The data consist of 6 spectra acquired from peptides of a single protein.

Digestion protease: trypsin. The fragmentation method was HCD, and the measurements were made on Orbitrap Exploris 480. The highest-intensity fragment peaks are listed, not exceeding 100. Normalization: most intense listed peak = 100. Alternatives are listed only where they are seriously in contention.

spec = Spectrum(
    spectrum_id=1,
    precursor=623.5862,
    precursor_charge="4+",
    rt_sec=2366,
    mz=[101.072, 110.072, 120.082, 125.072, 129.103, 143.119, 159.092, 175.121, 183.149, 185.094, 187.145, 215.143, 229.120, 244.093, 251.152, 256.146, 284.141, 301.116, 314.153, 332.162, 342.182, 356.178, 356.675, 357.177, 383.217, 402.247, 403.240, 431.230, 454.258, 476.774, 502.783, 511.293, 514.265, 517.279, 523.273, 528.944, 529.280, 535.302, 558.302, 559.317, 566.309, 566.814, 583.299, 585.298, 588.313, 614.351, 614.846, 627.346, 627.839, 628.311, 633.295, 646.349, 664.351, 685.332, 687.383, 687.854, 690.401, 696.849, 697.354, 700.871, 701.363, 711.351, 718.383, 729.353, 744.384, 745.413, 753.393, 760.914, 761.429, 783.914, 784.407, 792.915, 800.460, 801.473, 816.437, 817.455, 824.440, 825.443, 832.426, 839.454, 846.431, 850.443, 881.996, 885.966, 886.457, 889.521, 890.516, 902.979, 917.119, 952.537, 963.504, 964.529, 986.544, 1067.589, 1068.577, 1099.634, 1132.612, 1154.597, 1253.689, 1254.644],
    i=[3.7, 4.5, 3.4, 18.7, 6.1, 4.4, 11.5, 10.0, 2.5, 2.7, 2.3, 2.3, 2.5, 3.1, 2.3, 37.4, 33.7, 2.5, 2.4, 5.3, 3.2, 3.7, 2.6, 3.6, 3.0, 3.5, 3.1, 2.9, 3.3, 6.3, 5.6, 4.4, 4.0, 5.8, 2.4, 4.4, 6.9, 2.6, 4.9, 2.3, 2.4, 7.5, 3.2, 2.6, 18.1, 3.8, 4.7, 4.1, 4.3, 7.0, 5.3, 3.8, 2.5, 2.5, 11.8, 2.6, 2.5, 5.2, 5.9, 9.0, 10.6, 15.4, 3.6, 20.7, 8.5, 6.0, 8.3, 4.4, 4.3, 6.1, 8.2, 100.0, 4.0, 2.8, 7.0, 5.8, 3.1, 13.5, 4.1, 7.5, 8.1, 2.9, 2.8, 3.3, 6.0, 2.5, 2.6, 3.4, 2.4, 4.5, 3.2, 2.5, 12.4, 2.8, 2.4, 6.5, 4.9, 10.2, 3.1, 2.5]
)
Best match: IREDNTIENGLHLWIVADNIR, firm
Labelled peaks: 175.121 -> y1 +R; 402.247 -> y3 +NI; 517.279 -> y4 +D; 588.313 -> y5 +A; 687.383 -> y6 +V; 800.460 -> y7 +I; 986.544 -> y8 +W; 1099.634 -> y9 +L; 760.914 -> y13^2+; 825.443 -> y14^2+ +E; 881.996 -> y15^2+ +I; 514.265 -> b4; 628.311 -> b5 +N; 729.353 -> b6 +T; 696.849 -> b12^2+; 753.393 -> b13^2+ +L; 846.431 -> b14^2+ +W; 902.979 -> b15^2+ +I; 697.354 -> b18^3+ +VAD; 816.437 -> y14-H2O^2+; 711.351 -> b6-H2O; 356.178 -> b6-H2O^2+; 824.440 -> b7-H2O; 687.854 -> b12-H2O^2+; 744.384 -> b13-H2O^2+; 701.363 -> a6; 301.116 -> int ENG; 357.177 -> int IEN; 110.072 -> H immonium; 159.092 -> W immonium

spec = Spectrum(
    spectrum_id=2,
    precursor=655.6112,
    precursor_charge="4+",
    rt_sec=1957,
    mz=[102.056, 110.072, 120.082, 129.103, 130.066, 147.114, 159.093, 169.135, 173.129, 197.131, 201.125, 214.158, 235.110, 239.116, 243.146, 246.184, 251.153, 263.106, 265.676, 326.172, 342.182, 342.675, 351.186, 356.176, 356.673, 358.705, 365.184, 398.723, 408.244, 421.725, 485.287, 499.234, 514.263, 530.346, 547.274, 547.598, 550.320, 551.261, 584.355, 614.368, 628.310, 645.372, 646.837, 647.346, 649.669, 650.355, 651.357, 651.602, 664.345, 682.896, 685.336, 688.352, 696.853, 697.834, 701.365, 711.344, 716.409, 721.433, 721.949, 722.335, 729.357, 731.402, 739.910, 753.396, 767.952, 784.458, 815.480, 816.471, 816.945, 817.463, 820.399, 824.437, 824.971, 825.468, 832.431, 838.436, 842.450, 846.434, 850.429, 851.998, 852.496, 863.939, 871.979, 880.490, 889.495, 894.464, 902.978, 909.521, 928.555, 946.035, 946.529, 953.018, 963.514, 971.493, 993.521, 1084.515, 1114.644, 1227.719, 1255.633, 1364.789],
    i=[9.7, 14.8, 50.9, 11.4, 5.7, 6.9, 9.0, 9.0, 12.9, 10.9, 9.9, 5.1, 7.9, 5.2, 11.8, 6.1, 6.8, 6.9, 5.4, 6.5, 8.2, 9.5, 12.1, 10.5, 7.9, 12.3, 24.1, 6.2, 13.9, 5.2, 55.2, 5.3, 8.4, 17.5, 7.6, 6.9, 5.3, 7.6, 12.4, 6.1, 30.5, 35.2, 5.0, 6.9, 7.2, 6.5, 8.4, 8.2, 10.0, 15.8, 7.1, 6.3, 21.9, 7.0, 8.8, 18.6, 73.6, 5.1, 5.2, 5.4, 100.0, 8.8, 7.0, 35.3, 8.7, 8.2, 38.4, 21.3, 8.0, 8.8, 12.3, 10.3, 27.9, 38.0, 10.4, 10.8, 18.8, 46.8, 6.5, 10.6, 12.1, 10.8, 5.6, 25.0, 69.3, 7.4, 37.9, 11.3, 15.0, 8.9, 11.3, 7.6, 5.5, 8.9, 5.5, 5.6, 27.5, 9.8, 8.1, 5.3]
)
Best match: IREDNTIENGLHLWIVADNIRK, firm
Labelled peaks: 147.114 -> y1 +K; 530.346 -> y4 +NIR; 265.676 -> y4^2+; 645.372 -> y5 +D; 716.409 -> y6 +A; 358.705 -> y6^2+; 815.480 -> y7 +V; 408.244 -> y7^2+; 928.555 -> y8 +I; 1114.644 -> y9 +W; 1227.719 -> y10 +L; 614.368 -> y10^2+; 1364.789 -> y11 +H; 682.896 -> y11^2+; 767.952 -> y13^2+ +GL; 824.971 -> y14^2+ +N; 550.320 -> y14^3+; 889.495 -> y15^2+ +E; 946.035 -> y16^2+ +I; 514.263 -> b4; 628.310 -> b5 +N; 729.357 -> b6 +T; 365.184 -> b6^2+; 842.450 -> b7 +I; 421.725 -> b7^2+; 971.493 -> b8 +E; 1255.633 -> b11 +NGL; 696.853 -> b12^2+ +H; 753.396 -> b13^2+ +L; 846.434 -> b14^2+ +W; 902.978 -> b15^2+ +I; 129.103 -> y1-H2O; 880.490 -> y15-H2O^2+; 711.344 -> b6-H2O; 356.176 -> b6-H2O^2+; 356.673 -> b6-NH3^2+; 824.437 -> b7-H2O; 894.464 -> b15-NH3^2+; 701.365 -> a6; 651.357 -> parent-NH3^4+; 251.153 -> int LH; 102.056 -> E immonium; 110.072 -> H immonium; 159.093 -> W immonium; 651.602 -> parent-NH3^4+ iso1; 825.468 -> y14^2+ iso1; 946.529 -> y16^2+ iso1

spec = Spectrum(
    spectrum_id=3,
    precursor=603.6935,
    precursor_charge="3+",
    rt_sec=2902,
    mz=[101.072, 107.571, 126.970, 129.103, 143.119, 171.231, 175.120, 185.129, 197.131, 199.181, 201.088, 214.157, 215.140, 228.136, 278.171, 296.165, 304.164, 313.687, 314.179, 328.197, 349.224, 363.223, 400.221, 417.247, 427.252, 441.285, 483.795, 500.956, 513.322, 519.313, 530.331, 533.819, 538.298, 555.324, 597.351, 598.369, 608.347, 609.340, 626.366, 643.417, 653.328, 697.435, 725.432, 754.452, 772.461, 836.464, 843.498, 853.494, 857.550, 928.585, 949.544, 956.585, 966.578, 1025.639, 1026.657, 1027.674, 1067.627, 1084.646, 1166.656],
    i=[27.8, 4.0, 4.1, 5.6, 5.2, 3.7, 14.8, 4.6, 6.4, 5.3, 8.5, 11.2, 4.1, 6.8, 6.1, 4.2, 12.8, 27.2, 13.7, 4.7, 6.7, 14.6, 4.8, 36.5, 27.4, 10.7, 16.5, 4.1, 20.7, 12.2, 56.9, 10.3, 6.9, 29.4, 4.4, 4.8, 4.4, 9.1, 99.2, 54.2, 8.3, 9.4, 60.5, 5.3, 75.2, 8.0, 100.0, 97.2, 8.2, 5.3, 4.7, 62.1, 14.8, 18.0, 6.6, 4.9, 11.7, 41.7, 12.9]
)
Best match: KGAALNAVQIAELLLER, firm
Labelled peaks: 175.120 -> y1 +R; 304.164 -> y2 +E; 417.247 -> y3 +L; 530.331 -> y4 +L; 643.417 -> y5 +L; 772.461 -> y6 +E; 843.498 -> y7 +A; 956.585 -> y8 +I; 1084.646 -> y9 +Q; 328.197 -> b4; 441.285 -> b5 +L; 555.324 -> b6 +N; 278.171 -> b6^2+; 626.366 -> b7 +A; 313.687 -> b7^2+; 725.432 -> b8 +V; 363.223 -> b8^2+; 853.494 -> b9 +Q; 427.252 -> b9^2+; 966.578 -> b10 +I; 483.795 -> b10^2+; 519.313 -> b11^2+ +A; 1166.656 -> b12 +E; 400.221 -> y3-NH3; 754.452 -> y6-H2O; 1067.627 -> y9-NH3; 533.819 -> y9-H2O^2+; 538.298 -> b6-NH3; 609.340 -> b7-NH3; 836.464 -> b9-NH3; 949.544 -> b10-NH3; 598.369 -> a7; 185.129 -> int AL; 201.088 -> int AE; 228.136 -> int LN; 101.072 -> Q immonium

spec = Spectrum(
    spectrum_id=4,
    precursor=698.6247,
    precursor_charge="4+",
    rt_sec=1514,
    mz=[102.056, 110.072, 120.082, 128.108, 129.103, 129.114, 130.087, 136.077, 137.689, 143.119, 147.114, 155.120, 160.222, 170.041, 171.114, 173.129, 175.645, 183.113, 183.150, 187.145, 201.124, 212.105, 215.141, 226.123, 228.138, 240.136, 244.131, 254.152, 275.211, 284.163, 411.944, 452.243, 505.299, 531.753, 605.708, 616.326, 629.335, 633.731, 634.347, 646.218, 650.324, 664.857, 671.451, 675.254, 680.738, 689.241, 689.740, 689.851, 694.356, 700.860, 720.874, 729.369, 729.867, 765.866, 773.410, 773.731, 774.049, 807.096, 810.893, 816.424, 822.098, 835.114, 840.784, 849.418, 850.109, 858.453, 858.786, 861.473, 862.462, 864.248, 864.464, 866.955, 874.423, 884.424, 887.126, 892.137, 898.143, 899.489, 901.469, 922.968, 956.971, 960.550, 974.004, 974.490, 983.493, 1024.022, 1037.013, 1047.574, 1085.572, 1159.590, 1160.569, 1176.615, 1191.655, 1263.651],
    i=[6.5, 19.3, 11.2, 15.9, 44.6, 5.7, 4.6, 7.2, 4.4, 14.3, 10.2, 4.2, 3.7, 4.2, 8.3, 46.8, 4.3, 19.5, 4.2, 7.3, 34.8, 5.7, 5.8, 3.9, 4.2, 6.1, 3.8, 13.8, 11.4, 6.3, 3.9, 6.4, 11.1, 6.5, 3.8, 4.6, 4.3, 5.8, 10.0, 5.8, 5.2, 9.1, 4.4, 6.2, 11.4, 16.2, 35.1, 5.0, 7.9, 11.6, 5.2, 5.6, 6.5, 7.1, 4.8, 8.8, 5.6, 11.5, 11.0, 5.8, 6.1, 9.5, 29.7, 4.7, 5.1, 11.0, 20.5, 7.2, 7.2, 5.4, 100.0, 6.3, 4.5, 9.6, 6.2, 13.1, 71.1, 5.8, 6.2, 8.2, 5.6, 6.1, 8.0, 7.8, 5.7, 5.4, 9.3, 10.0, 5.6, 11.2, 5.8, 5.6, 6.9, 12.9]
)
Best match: VTATTVRVPVFYGHSESVNIETEKK, firm
Labelled peaks: 147.114 -> y1 +K; 275.211 -> y2 +K; 505.299 -> y4 +TE; 634.347 -> y5 +E; 861.473 -> y7 +NI; 960.550 -> y8 +V; 1047.574 -> y9 +S; 1176.615 -> y10 +E; 1263.651 -> y11 +S; 700.860 -> y12^2+ +H; 729.369 -> y13^2+ +G; 810.893 -> y14^2+ +Y; 884.424 -> y15^2+ +F; 773.410 -> y20^3+; 807.096 -> y21^3+ +T; 840.784 -> y22^3+ +T; 864.464 -> y23^3+ +A; 898.143 -> y24^3+ +T; 201.124 -> b2 +VT; 129.103 -> y1-H2O; 130.087 -> y1-NH3; 616.326 -> y5-H2O; 1159.590 -> y10-NH3; 183.113 -> b2-H2O; 254.152 -> b3-H2O; 173.129 -> a2; 694.356 -> parent-NH3^4+; 102.056 -> E immonium; 110.072 -> H immonium; 120.082 -> F immonium; 129.114 -> R immonium; 136.077 -> Y immonium; 729.867 -> y13^2+ iso1

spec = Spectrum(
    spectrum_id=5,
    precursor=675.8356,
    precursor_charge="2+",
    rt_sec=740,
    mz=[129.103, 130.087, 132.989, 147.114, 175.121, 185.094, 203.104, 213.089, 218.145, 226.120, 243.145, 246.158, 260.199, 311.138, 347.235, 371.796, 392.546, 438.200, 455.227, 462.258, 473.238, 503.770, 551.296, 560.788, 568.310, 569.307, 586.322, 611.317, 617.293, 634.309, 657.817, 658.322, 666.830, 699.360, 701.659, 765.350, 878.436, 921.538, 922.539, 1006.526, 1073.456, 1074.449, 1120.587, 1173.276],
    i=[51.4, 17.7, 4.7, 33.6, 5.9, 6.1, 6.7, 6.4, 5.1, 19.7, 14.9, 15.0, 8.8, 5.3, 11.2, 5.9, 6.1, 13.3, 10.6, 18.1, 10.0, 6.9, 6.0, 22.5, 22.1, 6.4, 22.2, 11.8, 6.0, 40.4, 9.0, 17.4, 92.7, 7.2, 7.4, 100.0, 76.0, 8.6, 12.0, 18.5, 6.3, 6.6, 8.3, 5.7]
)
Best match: ETNKIMGDDSIK, firm
Labelled peaks: 147.114 -> y1 +K; 260.199 -> y2 +I; 347.235 -> y3 +S; 462.258 -> y4 +D; 634.309 -> y6 +GD; 765.350 -> y7 +M; 878.436 -> y8 +I; 1006.526 -> y9 +K; 503.770 -> y9^2+; 1120.587 -> y10 +N; 560.788 -> y10^2+; 611.317 -> y11^2+ +T; 473.238 -> b4; 586.322 -> b5 +I; 129.103 -> y1-H2O; 130.087 -> y1-NH3; 213.089 -> b2-H2O; 455.227 -> b4-H2O; 568.310 -> b5-H2O; 699.360 -> b6-H2O; 1073.456 -> b10-H2O; 1074.449 -> b10-NH3; 203.104 -> a2; 666.830 -> parent-H2O^2+; 243.145 -> int NK

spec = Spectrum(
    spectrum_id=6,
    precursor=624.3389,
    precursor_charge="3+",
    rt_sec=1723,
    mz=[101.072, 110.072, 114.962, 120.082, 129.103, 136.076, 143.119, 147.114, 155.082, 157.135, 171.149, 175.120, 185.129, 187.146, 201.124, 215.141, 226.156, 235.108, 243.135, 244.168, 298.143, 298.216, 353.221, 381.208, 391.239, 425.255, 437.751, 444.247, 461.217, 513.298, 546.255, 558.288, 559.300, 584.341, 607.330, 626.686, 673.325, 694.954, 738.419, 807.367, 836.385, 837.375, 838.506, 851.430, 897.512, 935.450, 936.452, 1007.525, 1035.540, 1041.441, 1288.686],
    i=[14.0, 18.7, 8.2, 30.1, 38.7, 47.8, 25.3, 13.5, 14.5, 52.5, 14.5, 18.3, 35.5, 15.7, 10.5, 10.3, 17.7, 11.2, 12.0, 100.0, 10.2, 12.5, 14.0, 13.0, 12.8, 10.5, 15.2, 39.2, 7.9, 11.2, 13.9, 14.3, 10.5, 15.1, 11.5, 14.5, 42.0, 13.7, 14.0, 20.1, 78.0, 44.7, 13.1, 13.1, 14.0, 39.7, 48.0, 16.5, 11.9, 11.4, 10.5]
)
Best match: AILSQAPGVVVYDNPAEK, firm
Labelled peaks: 147.114 -> y1 +K; 444.247 -> y4 +PAE; 558.288 -> y5 +N; 673.325 -> y6 +D; 836.385 -> y7 +Y; 935.450 -> y8 +V; 185.129 -> b2 +AI; 298.216 -> b3 +L; 513.298 -> b5 +SQ; 584.341 -> b6 +A; 738.419 -> b8 +PG; 129.103 -> y1-H2O; 157.135 -> a2; 298.143 -> int PAE; 353.221 -> int PGVV; 101.072 -> Q immonium; 136.076 -> Y immonium

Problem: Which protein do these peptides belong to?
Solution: Aspartate-semialdehyde dehydrogenase (asd, A0A4P6HNH1, Solidesulfovibrio carbinolicus).

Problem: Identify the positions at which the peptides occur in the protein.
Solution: ETNKIMGDDSIK (219-230), VTATTVRVPVFYGHSESVNIETEKK (231-255), AILSQAPGVVVYDNPAEK (263-280), IREDNTIENGLHLWIVADNIR (299-319), IREDNTIENGLHLWIVADNIRK (299-320), KGAALNAVQIAELLLER (320-336).

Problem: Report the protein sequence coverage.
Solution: They cover 93 of 341 residues (27%).